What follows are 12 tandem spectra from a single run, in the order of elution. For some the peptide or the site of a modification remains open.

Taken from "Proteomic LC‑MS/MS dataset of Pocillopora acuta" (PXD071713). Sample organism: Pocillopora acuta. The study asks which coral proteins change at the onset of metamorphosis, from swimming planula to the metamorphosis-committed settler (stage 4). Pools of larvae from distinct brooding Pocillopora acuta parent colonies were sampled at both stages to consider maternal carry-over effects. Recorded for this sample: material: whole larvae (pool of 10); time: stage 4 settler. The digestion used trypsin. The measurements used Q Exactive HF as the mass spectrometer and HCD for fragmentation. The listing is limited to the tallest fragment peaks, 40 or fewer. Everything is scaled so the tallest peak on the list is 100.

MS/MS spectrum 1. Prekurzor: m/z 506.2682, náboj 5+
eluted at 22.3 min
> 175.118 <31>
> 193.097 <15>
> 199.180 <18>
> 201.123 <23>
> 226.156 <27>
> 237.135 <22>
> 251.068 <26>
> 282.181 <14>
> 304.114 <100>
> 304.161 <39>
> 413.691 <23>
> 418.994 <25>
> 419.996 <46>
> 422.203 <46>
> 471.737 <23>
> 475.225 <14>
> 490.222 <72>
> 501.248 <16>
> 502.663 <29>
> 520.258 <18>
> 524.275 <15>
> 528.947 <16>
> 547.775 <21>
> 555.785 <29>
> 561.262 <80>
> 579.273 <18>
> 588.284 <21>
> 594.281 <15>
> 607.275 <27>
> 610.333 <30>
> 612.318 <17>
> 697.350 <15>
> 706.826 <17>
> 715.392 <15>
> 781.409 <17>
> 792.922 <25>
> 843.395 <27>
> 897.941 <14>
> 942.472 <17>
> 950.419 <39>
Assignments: 175.118 y1 +R, 304.161 y2 +E, 490.222 y4 +GE, 561.262 y5 +A, 950.419 y8 +PYE, 588.284 y10++ +PK, 792.922 y14++, 528.947 y14+++, 607.275 b5, 843.395 b7 +VH, 422.203 b7++, 942.472 b8 +V, 471.737 b8++, 520.258 b9++ +P, 555.785 b10++ +A, 612.318 b11++ +L, 579.273 y10-H2O++, 413.691 b7-NH3++, 502.663 precursor-NH3^5, 226.156 internal KP, 237.135 internal VH, 282.181 internal PAL
ID: KGYEEVHVPALKPKPYEAGEER with an M+1 precursor [near certain, 99%]

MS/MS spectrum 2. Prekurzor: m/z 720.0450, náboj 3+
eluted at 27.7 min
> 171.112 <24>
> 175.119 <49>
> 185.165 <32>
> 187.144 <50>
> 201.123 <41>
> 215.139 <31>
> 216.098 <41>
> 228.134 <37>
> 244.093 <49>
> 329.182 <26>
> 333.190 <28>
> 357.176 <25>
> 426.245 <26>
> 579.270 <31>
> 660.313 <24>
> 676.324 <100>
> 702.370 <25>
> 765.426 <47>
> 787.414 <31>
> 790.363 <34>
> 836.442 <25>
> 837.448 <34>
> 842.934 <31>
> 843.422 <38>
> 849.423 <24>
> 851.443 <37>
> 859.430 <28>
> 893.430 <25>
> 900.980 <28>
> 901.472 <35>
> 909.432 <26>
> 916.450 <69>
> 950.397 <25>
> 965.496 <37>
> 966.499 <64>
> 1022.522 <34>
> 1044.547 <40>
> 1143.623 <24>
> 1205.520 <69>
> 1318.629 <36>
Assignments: 333.190 y2 +WK, 859.430 y8, 916.450 y9 +G, 1044.547 y10 +K, 1143.623 y11 +V, 787.414 y15++, 851.443 y16++ +Q, 900.980 y17++ +V, 965.496 y18++ +E, 1022.522 y20++ +GG, 171.112 b2 +LG, 228.134 b3 +G, 357.176 b4 +E, 842.934 y16-NH3++, 329.182 a4, 244.093 internal GGE
ID: LGGEVQTTEVVKGPEGSGVWK with an M+1 precursor [near certain, 99%]

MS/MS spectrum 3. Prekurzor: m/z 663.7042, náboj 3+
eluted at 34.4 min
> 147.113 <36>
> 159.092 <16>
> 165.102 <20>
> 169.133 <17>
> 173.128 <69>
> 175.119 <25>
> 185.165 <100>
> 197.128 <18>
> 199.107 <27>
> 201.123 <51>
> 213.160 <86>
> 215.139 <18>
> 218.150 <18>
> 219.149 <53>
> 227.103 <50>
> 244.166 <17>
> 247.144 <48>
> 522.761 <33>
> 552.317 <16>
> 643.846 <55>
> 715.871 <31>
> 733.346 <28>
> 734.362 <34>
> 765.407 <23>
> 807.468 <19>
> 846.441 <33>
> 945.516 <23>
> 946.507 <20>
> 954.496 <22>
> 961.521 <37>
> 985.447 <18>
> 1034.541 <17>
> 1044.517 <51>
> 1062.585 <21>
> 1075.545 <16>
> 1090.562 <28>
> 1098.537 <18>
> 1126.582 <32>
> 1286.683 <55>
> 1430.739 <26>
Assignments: 147.113 y1 +K, 961.521 y8, 1090.562 y9 +E, 1286.683 y11 +PV, 643.846 y11++, 1430.739 y13 +GS, 715.871 y13++, 765.407 y14++ +V, 213.160 b2 +IV, 185.165 a2
ID: IVVFVGSPVETDEKELVK with an M+1 precursor [very likely, 90%]

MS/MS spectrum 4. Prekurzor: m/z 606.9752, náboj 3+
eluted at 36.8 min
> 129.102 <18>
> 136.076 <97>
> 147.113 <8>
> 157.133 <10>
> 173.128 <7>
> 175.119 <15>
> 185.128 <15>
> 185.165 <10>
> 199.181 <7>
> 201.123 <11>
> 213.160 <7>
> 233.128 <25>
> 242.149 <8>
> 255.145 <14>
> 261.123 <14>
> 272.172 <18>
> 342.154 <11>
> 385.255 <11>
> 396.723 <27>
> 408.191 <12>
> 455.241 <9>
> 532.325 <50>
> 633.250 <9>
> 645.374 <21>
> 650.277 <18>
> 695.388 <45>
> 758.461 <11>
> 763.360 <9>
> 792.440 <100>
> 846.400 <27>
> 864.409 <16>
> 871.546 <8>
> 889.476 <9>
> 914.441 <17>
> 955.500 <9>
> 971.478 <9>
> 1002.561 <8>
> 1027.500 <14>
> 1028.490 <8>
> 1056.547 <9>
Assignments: 175.119 y1 +R, 272.172 y2 +P, 385.255 y3 +I, 532.325 y4 +F, 695.388 y5 +Y, 792.440 y6 +P, 396.723 y6++, 955.500 y7 +Y, 1056.547 y8 +T, 650.277 b5, 763.360 b6 +L, 864.409 b7 +T, 255.145 y2-NH3, 633.250 b5-NH3, 846.400 b7-H2O, 233.128 internal YP-CO, 261.123 internal YP, 408.191 internal PYF, 136.076 imm. Y
ID: KEDNYLTYPYFIPR [likely, 75%]; other [long shot, 25%]

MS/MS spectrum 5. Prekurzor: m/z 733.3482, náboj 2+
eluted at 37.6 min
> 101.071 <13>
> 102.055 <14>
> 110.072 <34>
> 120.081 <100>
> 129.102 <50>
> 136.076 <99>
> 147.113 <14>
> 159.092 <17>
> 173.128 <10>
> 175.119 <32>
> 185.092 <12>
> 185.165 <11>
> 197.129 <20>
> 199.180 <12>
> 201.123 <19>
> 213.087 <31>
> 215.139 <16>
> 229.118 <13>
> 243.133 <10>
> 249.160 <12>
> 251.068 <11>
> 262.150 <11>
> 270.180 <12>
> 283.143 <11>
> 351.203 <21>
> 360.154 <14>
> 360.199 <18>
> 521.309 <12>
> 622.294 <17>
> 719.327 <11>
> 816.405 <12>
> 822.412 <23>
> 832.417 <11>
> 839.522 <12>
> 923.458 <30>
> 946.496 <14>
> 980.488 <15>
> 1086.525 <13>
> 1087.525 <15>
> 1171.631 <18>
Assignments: 175.119 y1 +R, 360.199 y3 +QG, 622.294 y5 +FD, 822.412 y7 +SL, 923.458 y8 +T, 1086.525 y9 +Y, 213.087 b2-H2O, 360.154 b3-H2O, 102.055 a1, 173.128 internal SL-CO, 201.123 internal SL, 101.071 imm. Q, 120.081 imm. F, 136.076 imm. Y, 1087.525 y9 iso1
ID: ETFYTSLFDQGR with an M+2 precursor [near certain, 99%]

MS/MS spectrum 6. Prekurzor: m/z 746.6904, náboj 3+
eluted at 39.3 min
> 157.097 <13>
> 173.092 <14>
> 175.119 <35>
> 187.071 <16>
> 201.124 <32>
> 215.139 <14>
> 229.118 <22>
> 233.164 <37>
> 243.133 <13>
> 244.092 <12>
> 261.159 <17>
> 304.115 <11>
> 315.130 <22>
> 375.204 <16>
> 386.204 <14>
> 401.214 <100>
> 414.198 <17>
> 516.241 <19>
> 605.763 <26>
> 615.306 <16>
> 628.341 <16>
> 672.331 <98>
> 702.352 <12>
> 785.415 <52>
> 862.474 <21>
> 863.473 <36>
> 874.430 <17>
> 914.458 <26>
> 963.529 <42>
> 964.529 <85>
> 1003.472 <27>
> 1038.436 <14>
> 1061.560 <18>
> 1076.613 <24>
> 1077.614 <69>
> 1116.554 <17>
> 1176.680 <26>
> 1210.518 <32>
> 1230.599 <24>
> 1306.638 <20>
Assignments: no assignments
ID: no confident match

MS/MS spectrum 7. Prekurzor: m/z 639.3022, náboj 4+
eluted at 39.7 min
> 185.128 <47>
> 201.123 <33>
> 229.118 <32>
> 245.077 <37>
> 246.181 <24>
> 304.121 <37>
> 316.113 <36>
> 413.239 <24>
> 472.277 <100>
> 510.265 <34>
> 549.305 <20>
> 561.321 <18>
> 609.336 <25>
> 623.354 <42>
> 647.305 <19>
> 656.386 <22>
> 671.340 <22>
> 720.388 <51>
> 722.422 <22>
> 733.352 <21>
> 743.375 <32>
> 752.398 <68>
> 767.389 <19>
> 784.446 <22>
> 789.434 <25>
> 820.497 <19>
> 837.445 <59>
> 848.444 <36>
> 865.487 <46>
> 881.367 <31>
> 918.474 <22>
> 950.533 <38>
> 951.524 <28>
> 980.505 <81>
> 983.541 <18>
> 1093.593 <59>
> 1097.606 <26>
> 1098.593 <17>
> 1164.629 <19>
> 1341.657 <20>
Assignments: 246.181 y2 +VK, 472.277 y4 +PE, 609.336 y5 +H, 722.422 y6 +L, 837.445 y7 +D, 950.533 y8 +L, 1097.606 y9 +F, 549.305 y9++, 1341.657 y11 +DE, 671.340 y11++, 881.367 b7
ID: SM(ox)KPYEEMSIDEFLDLHPEVK with an M+1 precursor [likely, 75%]; SMKPYEEM(ox)SIDEFLDLHPEVK with an M+1 precursor [long shot, 10%]; SMKP(ox)YEEMSIDEFLDLHPEVK with an M+1 precursor [long shot, 5%]
Positional isomers that this scan does not fully resolve.

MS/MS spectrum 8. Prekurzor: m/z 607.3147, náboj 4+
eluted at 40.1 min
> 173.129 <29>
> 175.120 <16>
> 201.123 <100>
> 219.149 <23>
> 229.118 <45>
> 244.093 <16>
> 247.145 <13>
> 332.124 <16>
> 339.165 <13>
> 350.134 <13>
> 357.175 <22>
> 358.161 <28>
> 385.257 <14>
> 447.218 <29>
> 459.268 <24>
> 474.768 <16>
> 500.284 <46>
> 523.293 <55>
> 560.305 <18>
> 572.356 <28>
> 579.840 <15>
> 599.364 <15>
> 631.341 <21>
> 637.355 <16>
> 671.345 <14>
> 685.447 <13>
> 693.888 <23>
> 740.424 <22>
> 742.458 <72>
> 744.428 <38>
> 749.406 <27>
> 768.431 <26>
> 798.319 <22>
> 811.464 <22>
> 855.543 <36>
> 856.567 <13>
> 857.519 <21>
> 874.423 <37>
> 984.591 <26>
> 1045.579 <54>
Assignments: 740.424 y6, 811.464 y7 +A, 474.768 y8++ +H, 1045.579 y9 +P, 523.293 y9++, 579.840 y10++ +I, 637.355 y11++ +D, 693.888 y12++ +L, 247.145 b2 +VF, 798.319 b7, 749.406 y13-NH3++, 219.149 a2, 332.124 internal FDS-H2O, 350.134 internal FDS, 357.175 internal DIQ
ID: VFDSFSDIQLDIPHAHTLLEK with an M+1 precursor [very likely, 85%]; other [long shot, 15%]

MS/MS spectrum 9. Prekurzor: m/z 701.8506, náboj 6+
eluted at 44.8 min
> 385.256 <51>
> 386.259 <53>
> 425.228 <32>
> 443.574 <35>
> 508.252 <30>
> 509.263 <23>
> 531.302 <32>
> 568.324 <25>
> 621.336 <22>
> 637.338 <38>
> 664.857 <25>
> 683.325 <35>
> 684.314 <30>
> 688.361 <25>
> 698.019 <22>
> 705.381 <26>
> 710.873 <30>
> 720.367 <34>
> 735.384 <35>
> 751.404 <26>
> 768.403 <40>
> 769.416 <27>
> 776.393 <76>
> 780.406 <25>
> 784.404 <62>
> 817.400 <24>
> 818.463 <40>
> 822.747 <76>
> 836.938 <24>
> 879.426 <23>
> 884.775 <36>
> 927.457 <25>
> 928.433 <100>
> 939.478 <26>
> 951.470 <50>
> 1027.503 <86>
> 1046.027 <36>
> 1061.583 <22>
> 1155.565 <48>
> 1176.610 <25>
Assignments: 508.252 y4, 621.336 y5 +L, 768.403 y6 +F, 928.433 y7 +C(cam), 1027.503 y8 +V, 1155.565 y9 +Q, 1046.027 y17++, 735.384 y18+++ +I, 784.404 y19+++ +F, 822.747 y20+++ +D, 884.775 y21+++ +W, 568.324 b5, 705.381 b6 +H, 818.463 b7 +L, 1061.583 b9 +KD, 531.302 b9++, 637.338 b11++ +PD, 425.228 b11+++, 776.393 b13++ +MF, 688.361 b6-NH3
ID: RNPVTHLKDPDMFWDFITLRPETTHQVC(cam)FLFADR with an M+3 precursor [very likely, 90%]

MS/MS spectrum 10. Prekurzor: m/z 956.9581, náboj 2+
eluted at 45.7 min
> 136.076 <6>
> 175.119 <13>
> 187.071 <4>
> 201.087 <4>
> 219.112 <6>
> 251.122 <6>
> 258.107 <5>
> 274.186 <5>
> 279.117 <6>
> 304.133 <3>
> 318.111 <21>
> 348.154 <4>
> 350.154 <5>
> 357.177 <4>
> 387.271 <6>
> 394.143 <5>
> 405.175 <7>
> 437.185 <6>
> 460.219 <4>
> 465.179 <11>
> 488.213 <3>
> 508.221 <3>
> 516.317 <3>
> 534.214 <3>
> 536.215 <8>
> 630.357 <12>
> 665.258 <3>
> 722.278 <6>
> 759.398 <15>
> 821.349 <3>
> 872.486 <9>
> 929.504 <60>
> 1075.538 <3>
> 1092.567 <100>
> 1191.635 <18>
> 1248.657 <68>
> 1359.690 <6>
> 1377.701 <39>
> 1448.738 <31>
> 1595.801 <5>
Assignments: 175.119 y1 +R, 274.186 y2 +V, 387.271 y3 +I, 516.317 y4 +E, 630.357 y5 +N, 759.398 y6 +E, 872.486 y7 +L, 929.504 y8 +G, 1092.567 y9 +Y, 1191.635 y10 +V, 1248.657 y11 +G, 1377.701 y12 +E, 1448.738 y13 +A, 1595.801 y14 +F, 187.071 b2 +AD, 318.111 b3 +M, 465.179 b4 +F, 536.215 b5 +A, 665.258 b6 +E, 722.278 b7 +G, 821.349 b8 +V, 1075.538 y9-NH3, 1359.690 y12-H2O, 437.185 a4, 508.221 a5, 201.087 internal AE, 219.112 internal FA, 251.122 internal MF-CO, 258.107 internal AEG, 279.117 internal MF, 348.154 internal FAE, 350.154 internal MFA, 357.177 internal LEN, 394.143 internal DMF, 405.175 internal FAEG, 136.076 imm. Y
ID: ADMFAEGVYGLENEIVR [likely, 75%]; other [long shot, 25%]

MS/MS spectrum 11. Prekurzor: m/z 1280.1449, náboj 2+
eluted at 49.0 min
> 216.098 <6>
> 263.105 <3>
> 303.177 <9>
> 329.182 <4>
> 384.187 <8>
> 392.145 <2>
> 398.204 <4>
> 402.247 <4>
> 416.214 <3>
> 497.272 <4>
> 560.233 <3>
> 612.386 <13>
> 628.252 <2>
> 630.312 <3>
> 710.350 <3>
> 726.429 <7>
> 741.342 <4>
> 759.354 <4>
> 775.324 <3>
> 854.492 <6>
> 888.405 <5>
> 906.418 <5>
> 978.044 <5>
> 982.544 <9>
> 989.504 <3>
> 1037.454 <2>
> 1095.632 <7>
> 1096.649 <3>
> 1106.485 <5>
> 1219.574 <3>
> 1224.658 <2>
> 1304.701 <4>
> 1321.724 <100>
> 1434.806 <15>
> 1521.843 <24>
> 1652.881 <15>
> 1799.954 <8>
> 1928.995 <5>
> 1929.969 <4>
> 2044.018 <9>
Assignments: 303.177 y2 +QR, 402.247 y3 +V, 612.386 y5 +PL, 726.429 y6 +N, 854.492 y7 +Q, 982.544 y8 +Q, 1095.632 y9 +L, 1224.658 y10 +E, 1321.724 y11 +P, 1434.806 y12 +L, 1521.843 y13 +S, 1652.881 y14 +M, 1799.954 y15 +F, 1928.995 y16 +E, 2044.018 y17 +D, 216.098 b3 +SGA, 329.182 b4 +L, 416.214 b5 +S, 630.312 b7 +VD, 759.354 b8 +E, 906.418 b9 +F, 1037.454 b10 +M, 1304.701 y11-NH3, 398.204 b5-H2O, 497.272 b6-H2O, 741.342 b8-H2O, 888.405 b9-H2O, 1106.485 b11-H2O, 1219.574 b12-H2O, 392.145 internal DEF, 710.350 internal PELQQN
ID: SGALSVDEFMSLPELQQNPLVQR with an M+1 precursor [near certain, 99%]

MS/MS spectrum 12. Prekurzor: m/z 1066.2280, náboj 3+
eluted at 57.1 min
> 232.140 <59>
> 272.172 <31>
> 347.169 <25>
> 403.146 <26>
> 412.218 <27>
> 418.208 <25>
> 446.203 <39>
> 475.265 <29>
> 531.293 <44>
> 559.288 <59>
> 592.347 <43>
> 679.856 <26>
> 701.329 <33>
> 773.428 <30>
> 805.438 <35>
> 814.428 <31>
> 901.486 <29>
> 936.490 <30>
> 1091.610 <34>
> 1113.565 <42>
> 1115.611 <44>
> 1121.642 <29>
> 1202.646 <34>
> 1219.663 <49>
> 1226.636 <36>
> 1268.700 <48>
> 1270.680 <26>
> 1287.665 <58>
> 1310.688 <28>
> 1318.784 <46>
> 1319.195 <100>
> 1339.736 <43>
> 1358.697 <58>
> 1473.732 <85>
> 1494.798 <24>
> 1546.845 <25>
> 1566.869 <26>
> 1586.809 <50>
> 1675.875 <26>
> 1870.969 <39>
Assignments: 232.140 y2 +GR, 347.169 y3 +D, 475.265 y4 +K, 773.428 y7 +NAI, 901.486 y8 +Q, 1115.611 y10 +TL, 1287.665 y12 +GD, 1358.697 y13 +A, 679.856 y13++, 1473.732 y14 +D, 1586.809 y15 +L, 1870.969 y18 +GNL, 1270.680 y24++, 1319.195 y25++ +P, 412.218 b4, 559.288 b5 +F, 1113.565 b10, 1226.636 b11 +L, 1310.688 y25-NH3++, 531.293 a5, 446.203 internal PSNF
ID: LPSNFPVTQELVGNLLDAGDTLQNAIKDGR with an M+1 precursor [near certain, 99%]